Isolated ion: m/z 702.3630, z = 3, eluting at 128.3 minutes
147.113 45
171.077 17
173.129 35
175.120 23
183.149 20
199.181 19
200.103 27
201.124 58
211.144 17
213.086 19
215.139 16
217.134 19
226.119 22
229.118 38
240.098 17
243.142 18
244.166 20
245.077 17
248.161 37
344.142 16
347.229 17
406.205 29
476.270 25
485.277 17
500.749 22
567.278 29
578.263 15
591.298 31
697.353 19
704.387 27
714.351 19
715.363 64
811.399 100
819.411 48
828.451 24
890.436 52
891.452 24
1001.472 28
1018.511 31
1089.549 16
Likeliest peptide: NKLETELSTAQADLDEVTK
Estimated probability: 0.99
Elemental formula: C88H149N23O36 | Matched intensity: 63% | Bond coverage: 14 of 18 | Protein: Paramyosin (unc-15, P10567) | Protein positions: 656-674 | Protein's organism: Caenorhabditis elegans | Neutral mass: 2104.067 Da | Residues whose order the peaks leave open: N1-K2, L3-E4, T5-E6, S8-T9
What each peak is:
147.113 45 y1
171.077 17 ?
173.129 35 internal LS-CO
175.120 23 ?
183.149 20 ?
199.181 19 ?
200.103 27 internal AQ
201.124 58 internal LS
211.144 17 ?
213.086 19 ?
215.139 16 ?
217.134 19 ?
226.119 22 b2-NH3
229.118 38 internal DL
240.098 17 ?
243.142 18 b2
244.166 20 ?
245.077 17 internal DE
248.161 37 y2
344.142 16 ?
347.229 17 y3
406.205 29 ?
476.270 25 y4
485.277 17 b4
500.749 22 y9-H2O++
567.278 29 ?
578.263 15 ?
591.298 31 y5
697.353 19 b6-H2O
704.387 27 y6
714.351 19 ?
715.363 64 b6
811.399 100 ?
819.411 48 y7
828.451 24 b7
890.436 52 y8
891.452 24 ?
1001.472 28 y9-NH3
1018.511 31 y9
1089.549 16 y10

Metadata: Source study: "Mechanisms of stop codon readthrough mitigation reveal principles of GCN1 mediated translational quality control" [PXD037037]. Species in the dataset: Caenorhabditis elegans and Homo sapiens. The digest was prepared with trypsin. Acquisition details: instrument Q Exactive HF, fragmentation HCD.